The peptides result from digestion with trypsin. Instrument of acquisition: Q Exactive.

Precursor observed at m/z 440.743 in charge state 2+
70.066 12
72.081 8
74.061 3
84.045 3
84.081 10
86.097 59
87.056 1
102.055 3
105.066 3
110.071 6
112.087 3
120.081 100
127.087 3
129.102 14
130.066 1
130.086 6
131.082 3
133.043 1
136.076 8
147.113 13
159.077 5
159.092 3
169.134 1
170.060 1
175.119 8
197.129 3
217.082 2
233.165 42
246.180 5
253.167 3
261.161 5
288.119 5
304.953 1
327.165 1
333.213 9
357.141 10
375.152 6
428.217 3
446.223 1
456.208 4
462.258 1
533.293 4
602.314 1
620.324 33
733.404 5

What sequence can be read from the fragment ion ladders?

Precursor m/z 440.743 at 2+ works out to 879.471 Da neutral mass.

Starting from water plus a proton (19.018), the y series reads from the C-terminus:
y1 147.113: +128.095 = K
y2 246.180: +99.067 = V
y3 333.213: +87.033 = S
y4 462.258: +129.045 = E
y5 533.293: +71.035 = A
y6 620.324: +87.031 = S
y7 733.404: +113.080 = L/I
Going from the last y ion to the whole peptide (MH+): 147.07 = F

The peptide matched here is FLSAESVK; its mass is calculated as 879.470 Da. The masses do not tell L from I, so that choice is not read from the ladders.

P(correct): 99%
Fragment assignments: 147.113 = y1 +K, 246.180 = y2 +V, 333.213 = y3 +S, 462.258 = y4 +E, 533.293 = y5 +A, 620.324 = y6 +S, 733.404 = y7 +L, 261.161 = b2 +FL, 129.102 = y1-18, 130.086 = y1-17, 602.314 = y6-18, 233.165 = a2, 131.082 = internal-SA-28, 159.077 = internal-SA, 217.082 = internal-ES, 288.119 = internal-SAE, 375.152 = internal-SAES, 72.081 = V immonium, 84.045 = E-18 immonium, 84.081 = K-17 immonium, 86.097 = L/I immonium, 102.055 = E immonium, 120.081 = F immonium